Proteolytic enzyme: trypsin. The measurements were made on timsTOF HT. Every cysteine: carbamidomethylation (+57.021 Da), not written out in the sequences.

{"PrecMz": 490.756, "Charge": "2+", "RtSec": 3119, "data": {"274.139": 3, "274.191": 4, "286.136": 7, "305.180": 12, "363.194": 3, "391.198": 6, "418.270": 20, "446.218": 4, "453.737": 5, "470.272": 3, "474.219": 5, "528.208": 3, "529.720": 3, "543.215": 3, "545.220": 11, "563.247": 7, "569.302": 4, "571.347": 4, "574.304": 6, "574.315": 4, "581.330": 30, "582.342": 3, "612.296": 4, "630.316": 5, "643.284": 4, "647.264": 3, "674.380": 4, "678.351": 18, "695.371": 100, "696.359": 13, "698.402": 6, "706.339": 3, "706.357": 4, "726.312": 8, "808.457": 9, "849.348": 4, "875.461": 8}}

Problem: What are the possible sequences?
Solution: {"DGLNYLTGK": "very high, 99%"}

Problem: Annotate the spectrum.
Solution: [(286.14, "b3"), (305.18, "y3"), (391.20, "internal LNY"), (418.27, "y4"), (563.25, "b5"), (581.33, "y5"), (678.35, "y6-17"), (695.37, "y6"), (808.46, "y7")]

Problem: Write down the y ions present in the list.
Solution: y3, y4, y5, y6 and y7.

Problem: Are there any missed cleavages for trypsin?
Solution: Zero.

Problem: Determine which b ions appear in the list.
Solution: b3 and b5.